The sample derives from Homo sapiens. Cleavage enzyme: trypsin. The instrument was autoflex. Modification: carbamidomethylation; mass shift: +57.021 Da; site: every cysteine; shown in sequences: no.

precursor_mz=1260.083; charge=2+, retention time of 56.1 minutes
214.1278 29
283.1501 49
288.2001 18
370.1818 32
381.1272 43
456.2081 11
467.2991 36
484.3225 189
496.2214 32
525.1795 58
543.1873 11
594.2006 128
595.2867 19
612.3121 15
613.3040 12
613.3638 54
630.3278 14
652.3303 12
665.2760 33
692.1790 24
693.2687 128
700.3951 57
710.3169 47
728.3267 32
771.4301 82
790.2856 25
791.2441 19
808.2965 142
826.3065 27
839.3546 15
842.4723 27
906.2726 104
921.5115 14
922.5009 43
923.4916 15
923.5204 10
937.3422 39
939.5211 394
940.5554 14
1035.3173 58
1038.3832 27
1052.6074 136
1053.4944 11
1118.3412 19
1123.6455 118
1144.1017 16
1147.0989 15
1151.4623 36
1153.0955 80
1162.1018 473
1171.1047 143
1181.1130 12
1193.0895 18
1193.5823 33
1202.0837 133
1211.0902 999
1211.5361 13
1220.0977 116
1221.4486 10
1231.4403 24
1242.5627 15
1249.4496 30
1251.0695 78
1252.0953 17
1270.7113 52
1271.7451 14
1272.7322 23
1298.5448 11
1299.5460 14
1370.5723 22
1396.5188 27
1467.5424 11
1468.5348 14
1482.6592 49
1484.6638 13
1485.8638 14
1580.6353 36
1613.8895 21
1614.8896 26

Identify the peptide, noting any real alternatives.
RGS[+79.9663]SGS[+79.9663]VDETLFALPAASEPVIR (confidence 0.85); or RGS[+79.9663]S[+79.9663]GSVDETLFALPAASEPVIR (confidence 0.05); or RGSS[+79.9663]GS[+79.9663]VDETLFALPAASEPVIR (confidence 0.05)
Localization is not certain.

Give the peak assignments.
214.1278 = b2, 283.1501 = b3-H3PO4, 288.2001 = y2, 370.1818 = b4-H3PO4, 381.1272 = b3, 456.2081 = int. PAASE, 467.2991 = y4-NH3, 484.3225 = y4, 525.1795 = b5, 594.2006 = b6-H3PO4, 613.3638 = y5, 692.1790 = b6, 693.2687 = b7-H3PO4, 700.3951 = y6, 771.4301 = y7, 791.2441 = b7, 808.2965 = b8-H3PO4, 839.3546 = b15^2+, 842.4723 = y8, 906.2726 = b8, 921.5115 = y9-H2O, 922.5009 = y9-NH3, 937.3422 = b9-H3PO4, 939.5211 = y9, 1035.3173 = b9, 1038.3832 = b10-H3PO4, 1052.6074 = y10, 1118.3412 = b10-H2O, 1123.6455 = y11, 1151.4623 = b11-H3PO4, 1211.0902 = precursor-H3PO4^2+, 1221.4486 = a11, 1231.4403 = b11-H2O, 1249.4496 = b11, 1251.0695 = precursor-H2O^2+, 1270.7113 = y12, 1298.5448 = b12-H3PO4, 1299.5460 = b12-H3PO4 isotope, 1396.5188 = b12, 1467.5424 = b13, 1468.5348 = b13 isotope, 1482.6592 = b14-H3PO4, 1580.6353 = b14, 1613.8895 = y15, 1614.8896 = y15 isotope

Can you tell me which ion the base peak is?
You are looking at precursor-H3PO4^2+ at m/z 1211.0902, which corresponds to the whole peptide after loss of phosphoric acid.

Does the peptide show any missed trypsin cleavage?
The missed-cleavage count is 1, with no cut after R1.